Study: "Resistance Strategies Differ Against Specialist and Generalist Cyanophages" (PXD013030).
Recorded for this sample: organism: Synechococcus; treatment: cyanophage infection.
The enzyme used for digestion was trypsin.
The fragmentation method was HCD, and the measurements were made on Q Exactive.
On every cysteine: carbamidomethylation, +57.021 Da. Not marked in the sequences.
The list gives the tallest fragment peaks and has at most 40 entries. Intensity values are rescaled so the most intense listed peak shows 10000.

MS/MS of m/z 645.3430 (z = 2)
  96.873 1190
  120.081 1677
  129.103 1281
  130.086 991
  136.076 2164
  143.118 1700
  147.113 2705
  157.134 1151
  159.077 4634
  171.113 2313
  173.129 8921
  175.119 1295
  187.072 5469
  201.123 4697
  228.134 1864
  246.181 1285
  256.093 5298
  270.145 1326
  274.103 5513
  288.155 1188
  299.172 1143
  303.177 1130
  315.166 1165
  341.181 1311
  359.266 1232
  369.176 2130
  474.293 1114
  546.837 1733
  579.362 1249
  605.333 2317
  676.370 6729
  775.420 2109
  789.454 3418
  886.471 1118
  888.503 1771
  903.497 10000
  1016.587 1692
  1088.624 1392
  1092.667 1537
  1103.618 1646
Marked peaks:
ion	m/z
y1 +K	147.113
y2 +V	246.181
y3 +L	359.266
y4 +D	474.293
y5 +M	605.333
y6 +A	676.370
y7 +L	789.454
y8 +N	903.497
y9 +I	1016.587
y10 +S	1103.618
b2 +DA	187.072
b3 +S	274.103
y1-H2O	129.103
y1-NH3	130.086
y8-NH3	886.471
b3-H2O	256.093
b4-H2O	369.176
a2	159.077
internal-IN	228.134
internal-NLA	299.172
internal-SIN	315.166
Candidate: DASINLAMDLVK 0.99
Precursor error: +1.4 ppm
Matched intensity: 61%
Bonds covered: 10 of 11
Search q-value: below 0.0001
Precursor neutral mass: 1288.671 Da
Order not fixed by the main ion series: D1-A2
Likely interfering peptide: SLSLLEASELVK, charge 2, m/z 644.87; its peaks: b2 201.123, b3 288.155, y7 775.420, y8 888.503, y10 1088.624